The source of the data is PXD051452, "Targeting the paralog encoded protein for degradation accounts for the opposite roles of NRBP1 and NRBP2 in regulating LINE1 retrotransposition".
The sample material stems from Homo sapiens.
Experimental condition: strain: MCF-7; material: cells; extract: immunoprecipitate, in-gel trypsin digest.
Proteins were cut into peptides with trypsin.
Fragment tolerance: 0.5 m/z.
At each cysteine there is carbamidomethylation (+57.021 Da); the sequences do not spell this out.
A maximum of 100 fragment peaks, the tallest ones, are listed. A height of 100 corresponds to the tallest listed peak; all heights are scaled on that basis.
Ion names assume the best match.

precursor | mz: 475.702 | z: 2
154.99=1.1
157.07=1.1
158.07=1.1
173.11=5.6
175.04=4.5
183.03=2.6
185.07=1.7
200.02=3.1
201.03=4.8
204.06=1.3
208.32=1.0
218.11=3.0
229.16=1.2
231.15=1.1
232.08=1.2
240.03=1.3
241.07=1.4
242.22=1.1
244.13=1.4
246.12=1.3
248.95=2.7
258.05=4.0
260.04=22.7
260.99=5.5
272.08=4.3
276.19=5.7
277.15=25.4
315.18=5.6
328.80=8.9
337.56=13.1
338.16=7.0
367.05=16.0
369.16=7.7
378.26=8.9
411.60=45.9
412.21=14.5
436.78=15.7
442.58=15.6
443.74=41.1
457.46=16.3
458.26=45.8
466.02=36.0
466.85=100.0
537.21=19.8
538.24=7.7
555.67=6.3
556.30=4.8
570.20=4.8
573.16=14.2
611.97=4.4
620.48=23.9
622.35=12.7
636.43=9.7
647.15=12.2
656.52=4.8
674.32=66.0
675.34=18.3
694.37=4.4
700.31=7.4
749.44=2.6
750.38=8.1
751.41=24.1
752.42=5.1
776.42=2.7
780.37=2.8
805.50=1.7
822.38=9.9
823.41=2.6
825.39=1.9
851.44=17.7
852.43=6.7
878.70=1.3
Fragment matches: 175.04: y1 +R; 694.37: y5; 751.41: y6 +G; 822.38: y7 +A; 411.60: y7++; 200.02: b3 +GAA; 647.15: b7; 776.42: b8 +E; 466.85: prec-H2O++; 752.42: y6 13C; 823.41: y7 13C
Top candidate: GAAGDW(diox)GER
How sure: highly likely
PTMs: dioxidation on W6 | Formula: C38H55N13O16 | Monoisotopic mass: 949.3890 Da | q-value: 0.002 | Organism: Homo sapiens | Neutral mass: 949.389 Da | Order taken from the database: G1-A2, D5-G7